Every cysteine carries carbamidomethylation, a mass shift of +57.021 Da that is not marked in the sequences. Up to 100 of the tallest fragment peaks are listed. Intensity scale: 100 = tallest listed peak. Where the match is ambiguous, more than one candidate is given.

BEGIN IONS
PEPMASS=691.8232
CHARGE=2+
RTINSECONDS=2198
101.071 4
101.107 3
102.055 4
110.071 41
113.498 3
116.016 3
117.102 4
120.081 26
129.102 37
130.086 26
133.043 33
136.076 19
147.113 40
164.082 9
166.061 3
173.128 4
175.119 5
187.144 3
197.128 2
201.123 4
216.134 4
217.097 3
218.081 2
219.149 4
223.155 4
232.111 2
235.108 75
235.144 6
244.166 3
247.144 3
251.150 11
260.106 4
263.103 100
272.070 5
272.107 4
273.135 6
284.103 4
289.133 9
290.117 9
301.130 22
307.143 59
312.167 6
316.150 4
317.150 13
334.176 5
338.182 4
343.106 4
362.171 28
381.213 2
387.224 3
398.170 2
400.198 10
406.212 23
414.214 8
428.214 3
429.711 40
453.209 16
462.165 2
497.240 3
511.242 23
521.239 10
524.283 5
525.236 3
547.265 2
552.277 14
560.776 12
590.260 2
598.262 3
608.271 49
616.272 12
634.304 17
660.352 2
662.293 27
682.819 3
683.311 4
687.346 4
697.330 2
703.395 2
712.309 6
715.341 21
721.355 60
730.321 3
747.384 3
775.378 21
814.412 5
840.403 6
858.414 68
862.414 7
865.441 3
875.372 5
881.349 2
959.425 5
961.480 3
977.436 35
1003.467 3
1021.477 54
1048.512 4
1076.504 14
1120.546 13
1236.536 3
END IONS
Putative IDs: {"N[+0.9840]FVYHLSDVCK": 0.99}
Modified residues: deamidation on N1 | Monoisotopic mass: 1381.6336 Da | Cleavages seen: 9 of 10 | From protein: Immunoglobulin J chain (Jchain, P01592) | Organism: Mus musculus | Neutral mass: 1381.632 Da
Fragment ions: b2 = 263.10; a2 = 235.11; y7 = 858.41; y6 = 721.36; y2 = 307.14; y8 = 1021.48; y5 = 608.27; imm(H) = 110.07; y7 2+ = 429.71; y1 = 147.11; y1-H2O = 129.10; b8 = 977.44; imm(C(cam)) = 133.04; b3 = 362.17; b5 = 662.29; imm(F) = 120.08; y1-NH3 = 130.09; y3 = 406.21; y8 2+ = 511.24; internal YH = 301.13; b6 = 775.38; imm(Y) = 136.08; internal HLSD = 453.21; b9 = 1076.50; y9 = 1120.55; y9 2+ = 560.78; internal HL = 251.15; y4 = 521.24; internal VYH = 400.20; y2-H2O = 289.13; y2-NH3 = 290.12; internal YHL = 414.21; b7 = 862.41; internal YH-CO = 273.14; y7-H2O = 840.40; b8-H2O = 959.43; a3 = 334.18; internal VC = 260.11; internal HL-CO = 223.16; prec-NH3 2+ = 683.31; internal FV-CO = 219.15; internal HLS = 338.18; internal LS = 201.12; internal LSD = 316.15; a9 = 1048.51; internal LS-CO = 173.13; a4 = 497.24; prec-H2O 2+ = 682.82; b4 = 525.24; b10 = 1236.54; imm(K) = 101.11; a6 = 747.38; internal FV = 247.14; y8-H2O = 1003.47; y5-H2O = 590.26; internal SDVC = 462.17; internal VC-CO = 232.11; internal FVYH = 547.27

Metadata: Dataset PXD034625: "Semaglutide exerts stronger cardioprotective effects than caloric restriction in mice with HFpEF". The sample is from Mus musculus. Recorded for this sample: material: blood plasma. Enzymatic digestion was performed using trypsin. Dissociation method: HCD.